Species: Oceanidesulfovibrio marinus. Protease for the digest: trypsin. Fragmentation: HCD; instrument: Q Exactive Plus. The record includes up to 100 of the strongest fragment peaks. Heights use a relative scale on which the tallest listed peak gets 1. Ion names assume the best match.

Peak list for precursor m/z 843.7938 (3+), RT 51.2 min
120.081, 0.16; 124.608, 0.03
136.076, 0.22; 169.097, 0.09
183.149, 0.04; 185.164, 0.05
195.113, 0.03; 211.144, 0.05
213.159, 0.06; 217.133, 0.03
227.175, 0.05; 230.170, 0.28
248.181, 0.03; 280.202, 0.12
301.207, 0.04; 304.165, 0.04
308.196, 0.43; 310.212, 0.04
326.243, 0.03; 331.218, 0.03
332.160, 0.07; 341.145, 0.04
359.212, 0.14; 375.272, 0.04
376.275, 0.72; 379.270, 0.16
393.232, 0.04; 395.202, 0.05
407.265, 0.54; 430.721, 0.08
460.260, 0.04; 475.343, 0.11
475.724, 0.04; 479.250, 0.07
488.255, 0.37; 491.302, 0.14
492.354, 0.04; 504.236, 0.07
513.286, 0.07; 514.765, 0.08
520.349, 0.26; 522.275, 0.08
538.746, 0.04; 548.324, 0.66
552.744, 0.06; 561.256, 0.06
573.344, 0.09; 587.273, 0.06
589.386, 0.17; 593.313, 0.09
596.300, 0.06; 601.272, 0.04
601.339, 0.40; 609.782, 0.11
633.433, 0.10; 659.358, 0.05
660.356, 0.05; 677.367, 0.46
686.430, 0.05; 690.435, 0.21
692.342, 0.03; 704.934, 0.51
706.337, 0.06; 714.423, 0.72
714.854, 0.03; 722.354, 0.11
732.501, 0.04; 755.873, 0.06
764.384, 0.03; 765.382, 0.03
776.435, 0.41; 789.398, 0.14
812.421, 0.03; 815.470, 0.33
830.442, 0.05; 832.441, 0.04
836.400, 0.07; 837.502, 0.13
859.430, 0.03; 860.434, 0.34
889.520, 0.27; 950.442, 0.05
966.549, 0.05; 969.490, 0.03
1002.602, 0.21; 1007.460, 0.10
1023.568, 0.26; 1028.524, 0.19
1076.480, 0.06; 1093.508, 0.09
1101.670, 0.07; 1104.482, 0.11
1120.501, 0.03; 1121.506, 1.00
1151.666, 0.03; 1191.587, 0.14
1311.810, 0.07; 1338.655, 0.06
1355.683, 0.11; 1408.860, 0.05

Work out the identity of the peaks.
y1 (376.275), y2 (491.302), y3 (548.324), y4 (677.367), y5 (776.435), y6 (889.520), y7 (1002.602), y8 (1101.670), y10 (1311.810), y11 (1408.860), y11++ (704.934), b1 (393.232), b2 (522.275), b3 (593.313), b4 (722.354), b5 (836.400), b6 (950.442), b7 (1007.460), b8 (1121.506), y4-H2O (659.358), b8-NH3 (1104.482), a8 (1093.508), internal-PPL (308.196), internal-PLV (310.212), internal-LVI (326.243), internal-PPLV (407.265), internal-PPLVI (520.349), internal-PPLVIL (633.433), imm Y (136.076), cleaved tag (230.170)

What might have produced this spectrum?
- [+229.1629]-YEAENNGNPPLVILVEGDK[+229.1629] (99%)

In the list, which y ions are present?
y1, y2, y3, y4, y5, y6, y7, y8, y10 and y11.